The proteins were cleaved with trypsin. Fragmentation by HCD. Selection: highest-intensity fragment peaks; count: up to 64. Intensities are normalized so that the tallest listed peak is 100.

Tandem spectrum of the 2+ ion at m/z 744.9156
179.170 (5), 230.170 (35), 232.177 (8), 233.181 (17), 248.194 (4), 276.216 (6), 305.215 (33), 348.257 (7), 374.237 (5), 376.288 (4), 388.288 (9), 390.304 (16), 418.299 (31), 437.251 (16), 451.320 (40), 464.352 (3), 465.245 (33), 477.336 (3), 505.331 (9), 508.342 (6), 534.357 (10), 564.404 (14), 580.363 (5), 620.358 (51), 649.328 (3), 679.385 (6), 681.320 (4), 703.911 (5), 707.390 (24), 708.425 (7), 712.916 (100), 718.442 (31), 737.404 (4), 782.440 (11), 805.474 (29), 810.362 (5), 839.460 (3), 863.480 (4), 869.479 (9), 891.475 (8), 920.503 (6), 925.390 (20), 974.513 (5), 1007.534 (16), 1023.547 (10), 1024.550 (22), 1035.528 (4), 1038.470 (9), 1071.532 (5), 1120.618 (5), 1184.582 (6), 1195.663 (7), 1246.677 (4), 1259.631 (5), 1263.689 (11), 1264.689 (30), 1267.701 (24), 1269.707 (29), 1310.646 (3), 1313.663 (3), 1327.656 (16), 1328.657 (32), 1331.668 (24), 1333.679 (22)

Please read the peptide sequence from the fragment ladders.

The precursor m/z of 744.9156 at charge 2+ translates to a neutral mass of 1487.817 Da.

The y series is read from the C-terminus and starts from water plus a proton (19.018):
y1 451.320: +432.302 = K(+304.21)
y 782.440: +331.120 = unidentified residues
y 869.479: +87.039 = S
y 1071.532: +202.053 = perhaps D + S (order unknown)
Remainder from the last y ion to MH+: 417.29 = L/I with the terminal +304.21

Here is the b series, read from the N-terminus and starting from a proton (1.007):
b1 418.299: +417.292 = L/I with the terminal +304.21
b2 505.331: +87.032 = S
b3 620.358: +115.027 = D
b4 707.390: +87.032 = S
b6 891.475: +184.085 = perhaps P + S (order unknown)
MH+ less water exceeds the last b ion by 579.34, corresponding to perhaps K(+304.21) + M(+15.99) (order unknown)

b 891.475 plus y 451.320 differs from the neutral mass plus two protons by 147.04 = M(+15.99)

These steps get as far as [TMTpro]-LSDS{184.085}M[Oxidation]K[TMTpro], leaving the gaps open. L = Leu or Ile.

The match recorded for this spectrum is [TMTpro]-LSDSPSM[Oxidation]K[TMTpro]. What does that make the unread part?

PS accounts for the 184.085 gap (calc. 184.085).
The peptide's calculated mass is 1487.815 Da.

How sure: 99%
Peak identities: 305.215 -> cleaved tag; 390.304 -> a(1); 418.299 -> b(1); 451.320 -> y(1); 477.336 -> a(2); 505.331 -> b(2); 534.357 -> y(2)-CH4SO; 620.358 -> b(3); 707.390 -> b(4); 712.916 -> precursor-CH4SO++; 718.442 -> y(4)-CH4SO; 782.440 -> y(4); 805.474 -> y(5)-CH4SO; 863.480 -> a(6); 869.479 -> y(5); 891.475 -> b(6); 920.503 -> y(6)-CH4SO; 974.513 -> b(7)-CH4SO; 1007.534 -> y(7)-CH4SO; 1071.532 -> y(7)
Probable co-eluting peptide: [TMTpro]-C[Carbamidomethyl]PSMGAEK[TMTpro], 2+, precursor 744.40. Ions: 580.363 -> y(2); 649.328 -> b(3); 708.425 -> y(4); 839.460 -> y(5); 1023.547 -> y(7)